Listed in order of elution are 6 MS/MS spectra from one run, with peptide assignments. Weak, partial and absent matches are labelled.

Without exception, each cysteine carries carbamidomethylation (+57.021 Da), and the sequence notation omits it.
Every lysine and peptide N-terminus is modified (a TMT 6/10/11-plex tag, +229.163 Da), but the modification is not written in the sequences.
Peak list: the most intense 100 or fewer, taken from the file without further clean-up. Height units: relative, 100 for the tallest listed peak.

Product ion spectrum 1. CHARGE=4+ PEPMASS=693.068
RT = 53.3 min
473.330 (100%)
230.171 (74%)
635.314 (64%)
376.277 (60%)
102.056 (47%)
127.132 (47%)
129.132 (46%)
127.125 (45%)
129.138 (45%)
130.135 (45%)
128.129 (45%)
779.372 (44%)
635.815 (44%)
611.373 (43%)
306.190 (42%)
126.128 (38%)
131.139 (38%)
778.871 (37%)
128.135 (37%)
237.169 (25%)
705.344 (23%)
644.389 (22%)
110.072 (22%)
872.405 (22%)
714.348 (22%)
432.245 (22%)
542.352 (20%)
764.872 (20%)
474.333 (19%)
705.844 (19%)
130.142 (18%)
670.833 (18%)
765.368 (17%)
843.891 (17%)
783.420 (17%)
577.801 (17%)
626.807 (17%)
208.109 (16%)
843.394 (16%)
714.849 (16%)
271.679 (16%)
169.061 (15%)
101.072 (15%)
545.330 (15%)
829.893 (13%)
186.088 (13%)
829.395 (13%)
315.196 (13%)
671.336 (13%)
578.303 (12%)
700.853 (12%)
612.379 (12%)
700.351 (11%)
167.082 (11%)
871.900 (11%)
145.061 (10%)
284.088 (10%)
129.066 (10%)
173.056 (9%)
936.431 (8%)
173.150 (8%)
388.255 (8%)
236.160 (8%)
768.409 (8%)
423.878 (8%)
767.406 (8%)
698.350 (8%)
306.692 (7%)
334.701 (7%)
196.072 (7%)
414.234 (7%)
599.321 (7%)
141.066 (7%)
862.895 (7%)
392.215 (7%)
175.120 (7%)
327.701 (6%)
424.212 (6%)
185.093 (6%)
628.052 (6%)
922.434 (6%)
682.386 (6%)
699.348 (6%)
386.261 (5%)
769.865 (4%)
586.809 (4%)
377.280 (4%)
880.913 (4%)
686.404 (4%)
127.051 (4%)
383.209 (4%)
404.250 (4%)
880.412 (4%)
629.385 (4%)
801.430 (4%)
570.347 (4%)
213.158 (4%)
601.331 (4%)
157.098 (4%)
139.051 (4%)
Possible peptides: unassigned

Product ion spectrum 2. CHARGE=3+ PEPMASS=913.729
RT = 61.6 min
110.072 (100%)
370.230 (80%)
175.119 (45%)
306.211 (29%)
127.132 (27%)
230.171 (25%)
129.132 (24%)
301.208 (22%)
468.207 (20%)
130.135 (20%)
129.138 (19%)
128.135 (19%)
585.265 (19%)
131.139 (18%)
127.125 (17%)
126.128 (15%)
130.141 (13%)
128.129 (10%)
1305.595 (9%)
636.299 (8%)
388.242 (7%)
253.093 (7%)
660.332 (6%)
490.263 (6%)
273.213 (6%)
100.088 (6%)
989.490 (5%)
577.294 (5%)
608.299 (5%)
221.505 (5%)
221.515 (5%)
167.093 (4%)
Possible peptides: no confident match

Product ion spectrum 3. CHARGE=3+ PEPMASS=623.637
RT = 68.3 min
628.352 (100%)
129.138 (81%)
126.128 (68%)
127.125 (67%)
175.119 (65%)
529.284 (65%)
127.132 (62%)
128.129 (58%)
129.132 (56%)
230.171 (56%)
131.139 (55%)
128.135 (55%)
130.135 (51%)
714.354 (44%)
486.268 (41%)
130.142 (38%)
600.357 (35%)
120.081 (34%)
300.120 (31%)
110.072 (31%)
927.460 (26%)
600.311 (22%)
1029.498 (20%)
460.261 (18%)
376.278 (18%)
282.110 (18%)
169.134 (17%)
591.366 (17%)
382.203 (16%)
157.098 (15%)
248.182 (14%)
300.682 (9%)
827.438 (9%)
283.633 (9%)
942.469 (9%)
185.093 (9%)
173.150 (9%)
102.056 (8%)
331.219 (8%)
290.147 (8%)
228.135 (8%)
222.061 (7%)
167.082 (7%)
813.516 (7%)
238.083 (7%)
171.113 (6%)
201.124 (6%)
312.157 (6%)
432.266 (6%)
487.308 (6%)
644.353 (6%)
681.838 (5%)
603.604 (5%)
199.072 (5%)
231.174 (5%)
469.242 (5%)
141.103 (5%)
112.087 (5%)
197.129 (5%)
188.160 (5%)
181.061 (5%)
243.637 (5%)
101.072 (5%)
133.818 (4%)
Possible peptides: unassigned

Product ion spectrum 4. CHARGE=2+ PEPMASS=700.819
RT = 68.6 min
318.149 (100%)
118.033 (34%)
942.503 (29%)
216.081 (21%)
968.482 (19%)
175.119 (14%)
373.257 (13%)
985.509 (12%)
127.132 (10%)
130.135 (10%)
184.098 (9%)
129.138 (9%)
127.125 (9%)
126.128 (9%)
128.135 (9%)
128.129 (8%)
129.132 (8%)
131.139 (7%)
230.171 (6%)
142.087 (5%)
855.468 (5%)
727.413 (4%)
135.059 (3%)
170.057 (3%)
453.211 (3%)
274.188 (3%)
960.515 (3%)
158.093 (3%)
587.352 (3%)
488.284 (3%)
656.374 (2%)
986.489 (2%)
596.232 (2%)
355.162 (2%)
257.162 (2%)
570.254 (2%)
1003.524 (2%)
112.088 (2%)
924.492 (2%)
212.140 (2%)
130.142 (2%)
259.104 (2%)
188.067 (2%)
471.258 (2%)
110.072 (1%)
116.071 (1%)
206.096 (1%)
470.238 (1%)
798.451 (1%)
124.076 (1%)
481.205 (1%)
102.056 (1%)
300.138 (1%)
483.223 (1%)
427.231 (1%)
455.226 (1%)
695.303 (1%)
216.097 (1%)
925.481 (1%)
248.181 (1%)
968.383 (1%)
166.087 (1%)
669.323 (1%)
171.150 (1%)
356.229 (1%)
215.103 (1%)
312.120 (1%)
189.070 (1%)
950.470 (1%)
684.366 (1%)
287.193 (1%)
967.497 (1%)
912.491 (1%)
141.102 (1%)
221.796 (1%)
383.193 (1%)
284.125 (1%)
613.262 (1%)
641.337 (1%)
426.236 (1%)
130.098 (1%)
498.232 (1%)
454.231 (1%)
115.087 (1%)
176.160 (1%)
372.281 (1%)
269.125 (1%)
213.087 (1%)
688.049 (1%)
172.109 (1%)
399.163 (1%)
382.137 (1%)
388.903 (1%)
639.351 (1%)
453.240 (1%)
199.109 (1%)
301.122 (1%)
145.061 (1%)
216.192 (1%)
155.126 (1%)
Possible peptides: no peptide assigned

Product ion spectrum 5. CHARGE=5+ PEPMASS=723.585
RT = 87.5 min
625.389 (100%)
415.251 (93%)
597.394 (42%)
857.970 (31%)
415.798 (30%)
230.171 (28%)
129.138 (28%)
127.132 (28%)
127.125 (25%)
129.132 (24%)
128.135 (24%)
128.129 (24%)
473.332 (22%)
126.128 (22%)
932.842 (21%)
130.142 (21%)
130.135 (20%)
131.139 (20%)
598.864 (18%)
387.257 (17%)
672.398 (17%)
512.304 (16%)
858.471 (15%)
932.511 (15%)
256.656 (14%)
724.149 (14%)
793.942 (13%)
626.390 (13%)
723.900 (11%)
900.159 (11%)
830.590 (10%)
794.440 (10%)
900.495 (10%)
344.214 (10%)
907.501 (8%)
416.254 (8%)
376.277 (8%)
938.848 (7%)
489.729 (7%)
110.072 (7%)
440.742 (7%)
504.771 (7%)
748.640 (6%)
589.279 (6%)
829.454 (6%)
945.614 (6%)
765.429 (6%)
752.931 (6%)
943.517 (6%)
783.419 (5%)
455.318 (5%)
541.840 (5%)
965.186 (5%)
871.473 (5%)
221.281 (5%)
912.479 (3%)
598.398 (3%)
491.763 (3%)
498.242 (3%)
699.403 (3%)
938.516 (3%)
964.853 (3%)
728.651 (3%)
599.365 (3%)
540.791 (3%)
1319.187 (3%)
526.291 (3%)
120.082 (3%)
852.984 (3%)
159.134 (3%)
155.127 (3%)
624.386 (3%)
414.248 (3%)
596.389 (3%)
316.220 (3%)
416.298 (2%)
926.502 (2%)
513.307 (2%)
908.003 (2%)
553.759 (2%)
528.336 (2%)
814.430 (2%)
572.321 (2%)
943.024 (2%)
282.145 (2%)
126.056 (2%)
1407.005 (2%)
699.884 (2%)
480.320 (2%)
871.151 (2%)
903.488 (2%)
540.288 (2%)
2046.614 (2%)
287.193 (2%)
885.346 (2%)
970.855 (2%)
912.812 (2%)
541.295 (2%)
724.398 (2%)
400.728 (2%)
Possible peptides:
1. QGPIRLFM(ox)ELVTCGLSKNPY(ph)LS(ph)VK: 30%
2. QGPIRLFM(ox)ELVTCGLS(ph)KNPY(ph)LSVK: 15%
3. QGPIRLFM(ox)ELVTCGLS(ph)KNPYLS(ph)VK: 10%
Explained peaks, assuming the first: 376.277: y1, 912.479: y11++, 415.251: b2, 512.304: b3, 625.389: b4, 387.257: a2, 597.394: a4, 120.082: Imm-F, 230.171: cleaved tag, 126.128: reporter ion, 127.125: reporter ion, 127.132: reporter ion, 128.129: reporter ion, 128.135: reporter ion, 129.132: reporter ion, 129.138: reporter ion, 130.135: reporter ion, 130.142: reporter ion, 131.139: reporter ion, 416.254: b2 M+1, 513.307: b3 M+1, 598.398: a4 M+1, 626.390: b4 M+1

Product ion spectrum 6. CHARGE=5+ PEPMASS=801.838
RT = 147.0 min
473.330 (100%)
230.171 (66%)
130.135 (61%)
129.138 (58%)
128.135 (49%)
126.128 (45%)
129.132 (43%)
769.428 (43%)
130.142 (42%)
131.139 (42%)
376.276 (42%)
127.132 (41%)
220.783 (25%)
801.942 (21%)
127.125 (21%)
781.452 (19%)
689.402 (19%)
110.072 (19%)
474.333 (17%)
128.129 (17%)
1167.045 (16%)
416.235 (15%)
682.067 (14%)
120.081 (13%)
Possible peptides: no reliable match

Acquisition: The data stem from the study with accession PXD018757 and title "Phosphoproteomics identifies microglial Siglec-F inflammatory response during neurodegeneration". Sample species: Mus musculus. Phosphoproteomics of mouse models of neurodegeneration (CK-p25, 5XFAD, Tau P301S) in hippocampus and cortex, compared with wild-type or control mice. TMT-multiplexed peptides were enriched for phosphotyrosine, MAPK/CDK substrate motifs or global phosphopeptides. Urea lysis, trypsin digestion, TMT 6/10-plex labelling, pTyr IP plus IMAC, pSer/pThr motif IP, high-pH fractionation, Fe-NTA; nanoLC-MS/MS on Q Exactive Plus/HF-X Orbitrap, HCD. Sample conditions: method: TMT labelled, phosphopeptide enrichment, LC-MS/MS. Protein digestion was performed with trypsin. These are HCD spectra.